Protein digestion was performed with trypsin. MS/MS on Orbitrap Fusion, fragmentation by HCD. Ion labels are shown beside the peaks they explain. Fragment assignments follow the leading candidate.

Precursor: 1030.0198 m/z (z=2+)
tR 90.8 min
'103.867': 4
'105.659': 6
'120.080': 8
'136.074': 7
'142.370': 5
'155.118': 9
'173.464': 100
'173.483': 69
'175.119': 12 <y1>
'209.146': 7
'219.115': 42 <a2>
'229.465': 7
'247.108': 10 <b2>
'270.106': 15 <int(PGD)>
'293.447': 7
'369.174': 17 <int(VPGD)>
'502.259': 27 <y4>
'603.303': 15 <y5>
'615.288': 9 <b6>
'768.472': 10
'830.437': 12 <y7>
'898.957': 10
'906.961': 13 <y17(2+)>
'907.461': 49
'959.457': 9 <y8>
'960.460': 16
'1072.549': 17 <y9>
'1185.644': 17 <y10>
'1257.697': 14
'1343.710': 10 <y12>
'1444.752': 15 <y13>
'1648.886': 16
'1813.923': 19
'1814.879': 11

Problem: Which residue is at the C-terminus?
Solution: Arginine, symbol R.

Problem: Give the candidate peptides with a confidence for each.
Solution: M[Oxidation]VPGDVTSALLENLTPETR (confidence 99%)